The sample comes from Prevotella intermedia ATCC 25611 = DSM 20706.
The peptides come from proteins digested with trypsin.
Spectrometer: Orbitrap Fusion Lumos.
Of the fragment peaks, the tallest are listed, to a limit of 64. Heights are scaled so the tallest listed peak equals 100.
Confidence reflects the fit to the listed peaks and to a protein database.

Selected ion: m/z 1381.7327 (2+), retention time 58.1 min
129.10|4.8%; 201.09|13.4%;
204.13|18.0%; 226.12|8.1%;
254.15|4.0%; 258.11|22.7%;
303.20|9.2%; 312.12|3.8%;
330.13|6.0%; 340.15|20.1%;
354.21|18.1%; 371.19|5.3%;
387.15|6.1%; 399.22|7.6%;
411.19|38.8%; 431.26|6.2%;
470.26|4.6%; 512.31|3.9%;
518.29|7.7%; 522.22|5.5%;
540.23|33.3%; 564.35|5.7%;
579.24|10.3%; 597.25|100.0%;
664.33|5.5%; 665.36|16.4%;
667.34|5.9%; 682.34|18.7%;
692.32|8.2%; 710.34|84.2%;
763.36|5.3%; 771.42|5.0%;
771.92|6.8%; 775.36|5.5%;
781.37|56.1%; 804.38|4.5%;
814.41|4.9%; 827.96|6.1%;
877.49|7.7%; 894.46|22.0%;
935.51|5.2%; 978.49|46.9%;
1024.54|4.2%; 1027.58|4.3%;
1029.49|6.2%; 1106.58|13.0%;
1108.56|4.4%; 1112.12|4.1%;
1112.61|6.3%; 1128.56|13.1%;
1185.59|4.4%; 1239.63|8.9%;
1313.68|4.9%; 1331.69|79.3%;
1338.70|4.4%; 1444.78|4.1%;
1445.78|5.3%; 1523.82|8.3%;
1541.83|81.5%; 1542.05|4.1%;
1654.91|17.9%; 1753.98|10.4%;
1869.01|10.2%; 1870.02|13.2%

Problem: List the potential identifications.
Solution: {"(-17.03)-QVEAEGIAIDVLPLPQKPTDFSGAVGK": 0.99}

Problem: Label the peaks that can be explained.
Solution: 129.10: y1-H2O; 201.09: internal EA; 204.13: y2; 226.12: internal PQ; 258.11: internal AEG; 303.20: y3; 312.12: internal EAE-H2O; 330.13: internal EAE; 340.15: b3; 354.21: internal PQK; 371.19: internal AEGI; 387.15: internal EAEG; 399.22: internal AIDV; 411.19: b4; 431.26: y5; 518.29: y6; 522.22: b5-H2O; 540.23: b5; 564.35: internal PLPQK; 579.24: b6-H2O; 597.25: b6; 665.36: y7; 667.34: internal PQKPTD; 682.34: a7; 692.32: b7-H2O; 710.34: b7; 763.36: b8-H2O; 771.42: y15^2; 771.92: y15^2 isotope; 781.37: b8; 827.96: y16^2; 877.49: y17^2; 894.46: b9; 978.49: y10; 1106.58: y11; 1112.12: y22^2; 1112.61: y22^2 isotope; 1313.68: y13-H2O; 1331.69: y13; 1444.78: y14; 1445.78: y14 isotope; 1523.82: y15-H2O; 1541.83: y15; 1654.91: y16; 1753.98: y17; 1869.01: y18; 1870.02: y18 isotope

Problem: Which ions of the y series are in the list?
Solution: y2, y3, y5, y6, y7, y10, y11, y13, y14, y15, y16, y17, y18 and y22.

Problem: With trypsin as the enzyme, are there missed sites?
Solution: Count: 0.

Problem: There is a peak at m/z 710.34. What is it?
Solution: For m/z 710.34, the assignment is b7: the first 7 residues (QVEAEGI), charge 1+.